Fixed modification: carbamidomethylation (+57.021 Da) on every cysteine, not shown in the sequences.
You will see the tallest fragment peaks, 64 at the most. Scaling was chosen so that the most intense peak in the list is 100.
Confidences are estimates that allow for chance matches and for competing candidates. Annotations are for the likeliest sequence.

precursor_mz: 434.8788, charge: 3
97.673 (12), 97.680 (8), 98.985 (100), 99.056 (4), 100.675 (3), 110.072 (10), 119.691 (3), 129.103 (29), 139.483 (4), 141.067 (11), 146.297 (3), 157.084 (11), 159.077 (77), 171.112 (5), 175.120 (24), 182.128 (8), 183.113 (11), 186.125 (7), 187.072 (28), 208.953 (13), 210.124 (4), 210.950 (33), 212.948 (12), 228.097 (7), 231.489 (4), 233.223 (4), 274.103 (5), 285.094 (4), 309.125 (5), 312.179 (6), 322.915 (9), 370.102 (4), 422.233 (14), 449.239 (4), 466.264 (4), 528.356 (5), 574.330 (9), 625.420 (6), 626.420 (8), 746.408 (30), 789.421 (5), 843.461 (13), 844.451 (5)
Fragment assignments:
y1 +R	175.12
y2 +H	312.18
y3 +H	449.24
y6 +PSL	746.41
y7 +P	843.46
y7(2+)	422.23
b2 +DA	187.07
a2	159.08
a3	274.10
Imm-H	110.07
Peptide call: DADGTPPSLHHR 0.99
Elemental formula: C54H83N19O19
Theoretical neutral mass: 1301.6113 Da
Intensity explained: 37%
Bonds covered: 6 of 11
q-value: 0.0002
From protein: Uncharacterized protein (LtaPh_2205300, A0A640KGD8)
Location: 241-252
Organism: Leishmania tarentolae
Neutral mass: 1301.615 Da

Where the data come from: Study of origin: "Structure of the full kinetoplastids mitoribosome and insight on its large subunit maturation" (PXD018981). Species in the dataset: Leishmania tarentolae and Trypanosoma cruzi cruzi. Digestion was done with trypsin. Fragmentation: HCD; instrument: Q Exactive.